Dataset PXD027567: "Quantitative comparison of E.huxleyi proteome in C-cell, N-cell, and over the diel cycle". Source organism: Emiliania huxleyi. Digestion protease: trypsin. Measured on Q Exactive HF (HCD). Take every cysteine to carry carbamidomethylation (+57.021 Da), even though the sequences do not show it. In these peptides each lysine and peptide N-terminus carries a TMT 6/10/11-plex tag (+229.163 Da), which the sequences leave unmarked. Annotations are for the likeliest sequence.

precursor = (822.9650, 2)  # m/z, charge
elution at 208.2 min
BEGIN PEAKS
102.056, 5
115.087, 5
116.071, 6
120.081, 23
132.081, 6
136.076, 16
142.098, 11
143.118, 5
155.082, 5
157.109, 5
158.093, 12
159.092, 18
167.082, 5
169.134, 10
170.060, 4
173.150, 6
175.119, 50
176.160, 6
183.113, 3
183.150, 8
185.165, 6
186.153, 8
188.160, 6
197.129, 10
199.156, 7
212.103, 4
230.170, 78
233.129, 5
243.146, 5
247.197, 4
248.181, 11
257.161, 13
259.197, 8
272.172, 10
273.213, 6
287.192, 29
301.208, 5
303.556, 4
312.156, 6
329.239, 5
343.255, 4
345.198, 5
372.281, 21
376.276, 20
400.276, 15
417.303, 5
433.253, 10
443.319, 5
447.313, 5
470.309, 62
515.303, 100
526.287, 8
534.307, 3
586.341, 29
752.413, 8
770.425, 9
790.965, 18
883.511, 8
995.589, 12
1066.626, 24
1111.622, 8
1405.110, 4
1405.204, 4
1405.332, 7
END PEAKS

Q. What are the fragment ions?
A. 157.109 (y1-H2O), 158.093 (y1-NH3), 175.119 (y1), 230.170 (cleaved tag), 257.161 (y2-NH3), 259.197 (a1), 287.192 (b1), 372.281 (a2), 400.276 (b2), 470.309 (y4-CH4SO), 515.303 (b3), 526.287 (internal-PSLLD), 534.307 (y4), 586.341 (b4), 752.413 (b6-H2O), 770.425 (b6), 790.965 (prec-CH4SO^2), 883.511 (b7), 995.589 (y9-CH4SO), 1066.626 (y10-CH4SO), 1111.622 (b9)

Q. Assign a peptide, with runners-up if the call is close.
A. GLDAPSLLDM(ox)IVR, confident